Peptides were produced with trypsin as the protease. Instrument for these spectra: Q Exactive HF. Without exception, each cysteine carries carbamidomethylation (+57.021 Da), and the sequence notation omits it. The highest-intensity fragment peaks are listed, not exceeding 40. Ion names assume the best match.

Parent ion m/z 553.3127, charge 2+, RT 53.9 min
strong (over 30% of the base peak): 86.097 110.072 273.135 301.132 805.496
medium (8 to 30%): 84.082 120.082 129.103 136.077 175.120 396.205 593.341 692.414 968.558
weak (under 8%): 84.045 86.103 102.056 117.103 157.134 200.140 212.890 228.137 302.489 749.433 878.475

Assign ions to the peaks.
y(1) 175.120; y(5) 593.341; y(6) 692.414; y(7) 805.496; y(8) 968.558; b(2) 301.132; b(3)-H2O 396.205; a(2) 273.135; imm L/I 86.097; imm H 110.072; imm F 120.082; imm Y 136.077

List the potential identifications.
HYLVFITGR
Assignment confidence: 0.99

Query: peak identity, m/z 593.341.
It is y(5) at m/z 593.341: the last 5 residues (FITGR), charge 1+.

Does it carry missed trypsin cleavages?
The peptide contains none.

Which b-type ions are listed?
b2.

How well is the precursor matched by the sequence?
The deviation from the calculated m/z of 553.3113 is +2.6 ppm.